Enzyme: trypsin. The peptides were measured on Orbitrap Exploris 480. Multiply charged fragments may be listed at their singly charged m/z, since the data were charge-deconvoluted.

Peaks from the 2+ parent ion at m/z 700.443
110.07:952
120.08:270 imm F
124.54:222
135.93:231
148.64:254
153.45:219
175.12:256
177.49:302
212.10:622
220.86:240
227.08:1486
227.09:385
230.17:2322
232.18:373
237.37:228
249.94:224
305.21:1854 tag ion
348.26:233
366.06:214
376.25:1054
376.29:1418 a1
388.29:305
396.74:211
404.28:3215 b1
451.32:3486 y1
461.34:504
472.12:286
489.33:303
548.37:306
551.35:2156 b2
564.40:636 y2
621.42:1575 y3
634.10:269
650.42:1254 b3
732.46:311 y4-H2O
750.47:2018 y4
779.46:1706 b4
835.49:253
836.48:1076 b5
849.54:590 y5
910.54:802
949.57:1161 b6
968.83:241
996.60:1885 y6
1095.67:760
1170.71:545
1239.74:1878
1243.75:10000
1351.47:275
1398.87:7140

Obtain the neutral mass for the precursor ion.
Subtract 1.00728 from the m/z and multiply the result by 2: 1398.871 Da.

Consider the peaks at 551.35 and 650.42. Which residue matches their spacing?
The gap amounts to 99.07; the matching residue is valine (V) at residue mass 99.07.

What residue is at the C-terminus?
That is lysine (K).

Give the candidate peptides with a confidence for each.
[TMTpro]-VFVEGLK[TMTpro]
Estimated confidence: confident, 99%

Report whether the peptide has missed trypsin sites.
None were missed.

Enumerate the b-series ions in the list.
b1, b2, b3, b4, b5 and b6.